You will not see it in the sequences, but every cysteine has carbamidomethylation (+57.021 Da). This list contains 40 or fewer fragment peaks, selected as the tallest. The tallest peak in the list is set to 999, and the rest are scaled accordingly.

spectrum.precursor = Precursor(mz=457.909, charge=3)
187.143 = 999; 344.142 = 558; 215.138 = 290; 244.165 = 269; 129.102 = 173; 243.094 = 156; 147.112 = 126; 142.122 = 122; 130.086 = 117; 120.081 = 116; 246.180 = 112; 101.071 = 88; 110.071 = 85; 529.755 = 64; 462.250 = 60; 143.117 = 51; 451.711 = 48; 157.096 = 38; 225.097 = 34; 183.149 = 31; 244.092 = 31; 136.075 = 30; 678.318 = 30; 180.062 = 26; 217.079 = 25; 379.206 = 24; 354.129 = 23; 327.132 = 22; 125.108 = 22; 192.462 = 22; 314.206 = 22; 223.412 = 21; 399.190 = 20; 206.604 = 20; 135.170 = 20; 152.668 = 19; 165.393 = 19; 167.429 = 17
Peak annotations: 147.112 is y(1) +K, 246.180 is y(2) +V, 462.250 is y(4) +SE, 678.318 is y(6) +TN[+0.9840], 451.711 is y(8)++ +SH, 529.755 is y(10)++ +GV, 215.138 is b(2) +TL, 314.206 is b(3) +V, 129.102 is y(1)-H2O, 130.086 is y(1)-NH3, 399.190 is y(7)-H2O++, 187.143 is a(2), 157.096 is internal VG, 217.079 is internal TN[+0.9840], 225.097 is internal SH, 110.071 is immonium H
Peptide call: TLVGVSHTN[+0.9840]SEVK
Confidence in the match: 0.95
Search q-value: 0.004

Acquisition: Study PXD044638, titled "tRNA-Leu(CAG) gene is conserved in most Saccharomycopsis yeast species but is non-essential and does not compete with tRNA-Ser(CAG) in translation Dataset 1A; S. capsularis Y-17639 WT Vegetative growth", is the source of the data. The sample is from Saccharomycopsis capsularis. The study tests whether the conserved tRNA-Leu(CAG) gene in Saccharomycopsis yeasts leads to leucine translation of CUG codons, which are normally read as serine. This dataset holds proteomics of wild-type S. capsularis grown vegetatively on YPD agar, measured as whole cell lysates or pseudo-fractions. Sample details: strain: NRRL Y-17639; genotype: wild type; material: cells; medium: YPD agar; time: vegetative growth, 3 days. Protein digestion was performed with trypsin. Acquisition was done on Q Exactive. Fragment m/z values are singly charged equivalents where a charge could be assigned, and as recorded otherwise.